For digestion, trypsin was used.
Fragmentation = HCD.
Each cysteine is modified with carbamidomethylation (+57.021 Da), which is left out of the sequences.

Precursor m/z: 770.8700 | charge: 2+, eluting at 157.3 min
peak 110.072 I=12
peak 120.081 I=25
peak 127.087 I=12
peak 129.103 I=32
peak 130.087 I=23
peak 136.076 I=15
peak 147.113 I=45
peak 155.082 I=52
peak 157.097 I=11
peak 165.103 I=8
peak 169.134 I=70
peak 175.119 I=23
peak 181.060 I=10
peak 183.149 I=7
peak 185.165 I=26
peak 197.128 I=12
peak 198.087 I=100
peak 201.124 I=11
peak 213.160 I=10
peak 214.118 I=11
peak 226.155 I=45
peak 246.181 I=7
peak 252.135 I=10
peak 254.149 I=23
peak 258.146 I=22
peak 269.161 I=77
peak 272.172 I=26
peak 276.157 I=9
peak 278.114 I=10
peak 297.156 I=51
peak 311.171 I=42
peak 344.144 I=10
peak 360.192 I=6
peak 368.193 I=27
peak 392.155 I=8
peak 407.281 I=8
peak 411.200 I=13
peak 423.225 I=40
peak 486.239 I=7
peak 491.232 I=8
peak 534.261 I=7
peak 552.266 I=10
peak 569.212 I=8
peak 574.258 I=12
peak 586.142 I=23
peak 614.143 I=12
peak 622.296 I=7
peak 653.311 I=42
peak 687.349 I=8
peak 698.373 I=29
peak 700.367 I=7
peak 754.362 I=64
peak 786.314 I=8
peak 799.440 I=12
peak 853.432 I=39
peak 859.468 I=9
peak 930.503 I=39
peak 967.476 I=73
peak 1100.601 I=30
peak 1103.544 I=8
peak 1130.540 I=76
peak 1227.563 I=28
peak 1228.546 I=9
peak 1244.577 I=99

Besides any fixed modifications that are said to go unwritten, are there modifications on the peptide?
Yes, the peptide is modified: carbamylation on the N-terminus.

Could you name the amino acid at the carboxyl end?
Lysine, written K.

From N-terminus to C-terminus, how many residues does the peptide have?
13 residues long.

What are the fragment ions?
[(120.08, "imm(F)"), (129.10, "y1-H2O+"), (130.09, "y1-NH3+"), (136.08, "imm(Y)"), (147.11, "y1+"), (169.13, "internal PV-CO"), (197.13, "internal PV"), (198.09, "b2+"), (201.12, "internal VT"), (214.12, "internal VN"), (258.15, "y2-H2O+"), (269.16, "a3+"), (276.16, "y2+"), (278.11, "internal NY"), (297.16, "b3+"), (311.17, "internal PVN"), (392.16, "internal NYN"), (411.20, "b4+"), (423.23, "y3+"), (534.26, "y4-H2O+"), (552.27, "y4+"), (574.26, "b5+"), (653.31, "y5+"), (687.35, "internal PVNYNV"), (754.36, "y6+"), (853.43, "y7+"), (967.48, "y8+"), (1130.54, "y9+"), (1227.56, "y10-NH3+"), (1244.58, "y10+")]

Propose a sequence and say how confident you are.
(carb)-GPVNYNVTTEFEK, 99%

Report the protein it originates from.
GPALPP motifs-containing protein 1 (GPALPP1, Q8IXQ4), residues 154 to 166.

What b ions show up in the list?
b2, b3, b4 and b5.

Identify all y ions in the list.
y1, y2, y3, y4, y5, y6, y7, y8, y9 and y10.

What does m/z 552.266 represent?
The ion observed at m/z 552.266 is y4+. It represents the last 4 residues (EFEK), charge 1+.